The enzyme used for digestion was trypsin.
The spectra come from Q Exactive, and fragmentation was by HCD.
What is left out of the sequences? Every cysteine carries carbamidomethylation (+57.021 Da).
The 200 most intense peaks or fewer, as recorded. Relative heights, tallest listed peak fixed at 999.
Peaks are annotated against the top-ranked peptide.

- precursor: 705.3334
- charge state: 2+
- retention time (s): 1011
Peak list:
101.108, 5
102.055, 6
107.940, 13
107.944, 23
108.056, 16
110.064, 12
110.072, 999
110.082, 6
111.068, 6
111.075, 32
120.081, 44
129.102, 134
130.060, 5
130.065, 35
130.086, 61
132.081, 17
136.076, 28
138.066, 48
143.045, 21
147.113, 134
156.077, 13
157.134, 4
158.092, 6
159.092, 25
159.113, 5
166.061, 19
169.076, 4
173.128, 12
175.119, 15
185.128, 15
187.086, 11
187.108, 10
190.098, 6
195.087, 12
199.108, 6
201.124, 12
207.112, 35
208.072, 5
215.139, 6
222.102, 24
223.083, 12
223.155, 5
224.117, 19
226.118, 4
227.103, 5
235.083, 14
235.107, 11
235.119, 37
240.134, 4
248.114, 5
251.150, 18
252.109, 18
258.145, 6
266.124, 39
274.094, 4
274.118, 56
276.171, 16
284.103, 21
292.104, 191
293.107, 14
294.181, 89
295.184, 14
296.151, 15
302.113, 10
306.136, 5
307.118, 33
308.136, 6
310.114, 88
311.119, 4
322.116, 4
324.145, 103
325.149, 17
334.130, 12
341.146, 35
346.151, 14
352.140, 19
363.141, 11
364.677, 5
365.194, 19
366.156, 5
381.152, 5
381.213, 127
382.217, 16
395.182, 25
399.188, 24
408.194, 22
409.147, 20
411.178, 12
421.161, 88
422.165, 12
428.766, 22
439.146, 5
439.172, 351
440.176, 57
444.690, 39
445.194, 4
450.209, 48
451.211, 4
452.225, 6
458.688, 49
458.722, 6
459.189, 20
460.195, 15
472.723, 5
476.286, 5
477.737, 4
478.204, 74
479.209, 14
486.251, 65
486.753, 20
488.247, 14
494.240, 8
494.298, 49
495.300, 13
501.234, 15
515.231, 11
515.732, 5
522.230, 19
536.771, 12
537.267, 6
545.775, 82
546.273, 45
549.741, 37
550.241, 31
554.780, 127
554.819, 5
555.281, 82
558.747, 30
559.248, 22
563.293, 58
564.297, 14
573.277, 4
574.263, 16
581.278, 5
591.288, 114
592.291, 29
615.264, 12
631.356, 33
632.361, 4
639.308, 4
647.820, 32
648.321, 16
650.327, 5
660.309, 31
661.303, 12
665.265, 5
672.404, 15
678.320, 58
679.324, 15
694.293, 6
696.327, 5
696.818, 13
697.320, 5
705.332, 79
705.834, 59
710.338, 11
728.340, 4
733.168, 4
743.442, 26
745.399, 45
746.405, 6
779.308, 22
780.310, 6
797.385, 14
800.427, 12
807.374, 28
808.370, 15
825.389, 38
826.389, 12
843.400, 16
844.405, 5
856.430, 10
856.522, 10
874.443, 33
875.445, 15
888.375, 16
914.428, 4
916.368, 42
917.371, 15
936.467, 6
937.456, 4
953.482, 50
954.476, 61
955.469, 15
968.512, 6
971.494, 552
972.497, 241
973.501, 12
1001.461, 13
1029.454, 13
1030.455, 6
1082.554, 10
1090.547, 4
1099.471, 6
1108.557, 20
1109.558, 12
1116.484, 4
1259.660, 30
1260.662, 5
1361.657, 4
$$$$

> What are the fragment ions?
101.108 -> imm(K), 102.055 -> imm(E), 110.072 -> imm(H), 111.075 -> imm(H) isotope, 120.081 -> imm(F), 129.102 -> y1-H2O+, 130.086 -> y1-NH3+, 147.113 -> y1+, 159.092 -> imm(W), 173.128 -> LS-CO internal, 199.108 -> PE-CO internal, 201.124 -> LS internal, 207.112 -> SF-CO internal, 223.155 -> HL-CO internal, 227.103 -> PE internal, 235.107 -> SF internal, 235.119 -> HP internal, 251.150 -> HL internal, 252.109 -> NH internal, 274.118 -> a2+, 276.171 -> y2-H2O+, 284.103 -> b2-H2O+, 294.181 -> y2+, 295.184 -> y2+ isotope, 296.151 -> WH-CO internal, 302.113 -> b2+, 324.145 -> WH internal, 325.149 -> WH internal isotope, 341.146 -> PEN internal, 365.194 -> NHL internal, 381.152 -> b6-H2O++, 381.213 -> y3+, 382.217 -> y3+ isotope, 411.178 -> a3+, 421.161 -> b3-H2O+, 422.165 -> b3-H2O+ isotope, 439.172 -> b3+, 440.176 -> b3+ isotope, 452.225 -> NHLS internal, 458.688 -> b7++, 459.189 -> b7++ isotope, 476.286 -> y4-H2O+, 477.737 -> y8-NH3++, 478.204 -> HPEN internal, 479.209 -> HPEN internal isotope, 486.251 -> y8++, 486.753 -> y8++ isotope, 494.298 -> y4+, 495.300 -> y4+ isotope, 515.231 -> b8++, 515.732 -> b8++ isotope, 545.775 -> y9-H2O++, 546.273 -> y9-H2O++ isotope, 549.741 -> b9-H2O++, 550.241 -> WHPE internal, 554.780 -> y9++, 555.281 -> y9++ isotope, 558.747 -> b9++, 559.248 -> b9++ isotope, 591.288 -> PENHL internal, 592.291 -> PENHL internal isotope, 631.356 -> y5+, 632.361 -> y5+ isotope, 639.308 -> y10-NH3++, 647.820 -> y10++, 648.321 -> y10++ isotope, 665.265 -> b5+, 678.320 -> PENHLS internal, 679.324 -> PENHLS internal isotope, 696.327 -> parent-H2O++, 696.818 -> parent-NH3++, 697.320 -> parent-NH3++ isotope, 705.332 -> parent++, 705.834 -> parent++ isotope, 745.399 -> y6+, 746.405 -> y6+ isotope, 779.308 -> b6+, 780.310 -> b6+ isotope, 856.430 -> y7-H2O+, 874.443 -> y7+, 875.445 -> y7+ isotope, 888.375 -> a7+, 916.368 -> b7+, 917.371 -> b7+ isotope, 953.482 -> y8-H2O+, 954.476 -> y8-NH3+, 971.494 -> y8+, 972.497 -> y8+ isotope, 973.501 -> y8+ 2nd isotope, 1001.461 -> a8+, 1029.454 -> b8+, 1030.455 -> b8+ isotope, 1090.547 -> y9-H2O+, 1108.557 -> y9+, 1109.558 -> y9+ isotope, 1116.484 -> b9+

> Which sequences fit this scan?
DWHPENHLSFK (very high)

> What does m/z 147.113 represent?
m/z 147.113 is y1+: the last residue (K), charge 1+.